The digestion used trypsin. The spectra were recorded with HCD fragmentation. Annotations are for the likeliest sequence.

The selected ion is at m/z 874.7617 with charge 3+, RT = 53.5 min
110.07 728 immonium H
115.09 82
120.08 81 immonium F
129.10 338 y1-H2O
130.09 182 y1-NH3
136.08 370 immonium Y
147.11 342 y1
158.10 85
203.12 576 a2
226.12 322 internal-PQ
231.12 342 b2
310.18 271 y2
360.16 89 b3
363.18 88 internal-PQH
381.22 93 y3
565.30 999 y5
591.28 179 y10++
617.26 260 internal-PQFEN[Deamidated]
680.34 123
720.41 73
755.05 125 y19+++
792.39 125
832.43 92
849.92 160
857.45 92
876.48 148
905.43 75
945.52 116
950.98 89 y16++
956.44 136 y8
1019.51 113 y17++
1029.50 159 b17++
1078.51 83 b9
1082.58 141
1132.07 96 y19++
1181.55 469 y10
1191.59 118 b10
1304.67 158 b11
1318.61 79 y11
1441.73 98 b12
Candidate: MVEPQHLDQLLHPQFEN[Deamidated]PSAYK (confident, 99%)
Mods: deamidation on N17
Calculated monoisotopic mass: 2621.2584 Da
Explained intensity: 84%
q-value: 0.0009
Precursor neutral mass: 2621.263 Da
Order not shown by the fragments: M1-V2, P4-Q5, L7-Q9, P13-Q14, F15-N17, P18-S19